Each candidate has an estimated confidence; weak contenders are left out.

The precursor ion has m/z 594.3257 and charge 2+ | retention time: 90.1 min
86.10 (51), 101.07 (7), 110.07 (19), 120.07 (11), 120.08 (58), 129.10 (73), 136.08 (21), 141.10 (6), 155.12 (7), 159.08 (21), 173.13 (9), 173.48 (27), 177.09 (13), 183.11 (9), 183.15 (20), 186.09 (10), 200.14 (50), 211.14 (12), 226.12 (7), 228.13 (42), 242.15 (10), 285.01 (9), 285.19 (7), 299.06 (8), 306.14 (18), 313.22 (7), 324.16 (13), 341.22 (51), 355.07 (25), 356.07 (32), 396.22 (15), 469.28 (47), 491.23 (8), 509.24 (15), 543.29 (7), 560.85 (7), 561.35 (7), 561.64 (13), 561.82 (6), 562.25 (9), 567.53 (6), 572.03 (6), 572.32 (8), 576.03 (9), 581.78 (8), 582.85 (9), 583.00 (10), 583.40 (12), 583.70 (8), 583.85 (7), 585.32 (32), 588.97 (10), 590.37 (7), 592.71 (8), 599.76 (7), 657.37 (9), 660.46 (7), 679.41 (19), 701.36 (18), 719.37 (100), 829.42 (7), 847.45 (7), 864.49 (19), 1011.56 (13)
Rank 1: NLLQPIGQFGT
Conf.: 99%
Also possible: none
Matched intensity: 62% | Backbone bonds with an ion: 7 of 10 | Precursor neutral mass: 1186.637 Da | Residues the ladder does not order: N1-L2, P5-I6, G7-Q8
Labelled peaks:
86.10 → immonium L/I
101.07 → immonium Q
120.07 → y_1
120.08 → immonium F
159.08 → y_2-18
177.09 → y_2
183.15 → internal-PI-28
186.09 → internal-GQ
200.14 → a_2
211.14 → internal-PI
226.12 → internal-QP
228.13 → b_2
242.15 → internal-LQ
306.14 → y_3-18
313.22 → a_3
324.16 → y_3
341.22 → b_3
396.22 → internal-QPIG
469.28 → b_4
491.23 → y_5-18
509.24 → y_5
543.29 → internal-PIGQF
585.32 → parent-18^2+
679.41 → b_6
701.36 → y_7-18
719.37 → y_7
829.42 → y_8-18
864.49 → b_8
1011.56 → b_9

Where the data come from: Sample from Homo sapiens. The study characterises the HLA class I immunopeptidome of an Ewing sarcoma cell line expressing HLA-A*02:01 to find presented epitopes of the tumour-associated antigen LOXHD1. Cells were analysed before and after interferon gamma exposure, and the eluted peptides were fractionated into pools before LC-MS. Recorded for this sample: run type: fraction series; strain: SK-N-MC expressing HLA-A*02:01; material: cells; health: Ewing sarcoma; treatment: interferon gamma; dose: 100 IU/mL; time: 24 h; extract: HLA class I peptides (bb7.2 immunoprecipitation); fraction: 5. Protease treatment was omitted before the peptides were measured. Spectra from Orbitrap Fusion, fragmentation method HCD.